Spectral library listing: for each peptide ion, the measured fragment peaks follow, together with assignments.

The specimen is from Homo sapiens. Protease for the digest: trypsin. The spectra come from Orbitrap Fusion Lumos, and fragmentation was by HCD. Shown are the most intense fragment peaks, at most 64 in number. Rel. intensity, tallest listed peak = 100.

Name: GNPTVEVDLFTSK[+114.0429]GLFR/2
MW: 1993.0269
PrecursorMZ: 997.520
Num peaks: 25
159.091 10
178.214 98
237.123 19
253.324 10
256.797 11
352.162 18 b4-H2O+
427.220 14 internal-PTVE
434.206 15
451.231 22 b5-H2O+
665.705 12
716.398 13
911.992 35 y15++
922.507 26 y7+
992.453 14
1069.580 54 y8+
1182.664 37 y9+
1202.038 15
1211.540 13
1290.264 13
1297.688 98 y10+
1303.144 12
1396.754 64 y11+
1525.794 100 y12+
1624.871 27 y13+
1725.951 16
Confidence: 0.99